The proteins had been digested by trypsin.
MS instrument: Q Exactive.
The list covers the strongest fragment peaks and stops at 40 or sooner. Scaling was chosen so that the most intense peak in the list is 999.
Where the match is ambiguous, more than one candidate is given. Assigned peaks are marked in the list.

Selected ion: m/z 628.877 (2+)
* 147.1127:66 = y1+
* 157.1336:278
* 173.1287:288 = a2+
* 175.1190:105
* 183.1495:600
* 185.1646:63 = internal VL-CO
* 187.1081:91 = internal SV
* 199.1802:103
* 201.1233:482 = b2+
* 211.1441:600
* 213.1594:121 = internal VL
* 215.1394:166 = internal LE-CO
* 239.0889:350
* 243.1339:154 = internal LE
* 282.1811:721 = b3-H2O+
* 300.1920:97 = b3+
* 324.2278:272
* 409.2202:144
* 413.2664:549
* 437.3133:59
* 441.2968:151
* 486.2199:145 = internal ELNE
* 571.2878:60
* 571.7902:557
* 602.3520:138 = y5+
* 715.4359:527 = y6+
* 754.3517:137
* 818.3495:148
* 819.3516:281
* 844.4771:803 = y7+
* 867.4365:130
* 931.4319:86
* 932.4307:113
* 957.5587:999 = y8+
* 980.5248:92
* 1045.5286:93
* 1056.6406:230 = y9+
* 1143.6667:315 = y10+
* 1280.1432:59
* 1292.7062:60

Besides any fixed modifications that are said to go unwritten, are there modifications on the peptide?
No.

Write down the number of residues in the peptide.
Number of residues: 11.

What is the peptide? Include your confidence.
LSVLELNELVK
Estimated confidence: confident, 99%
Next best: none in contention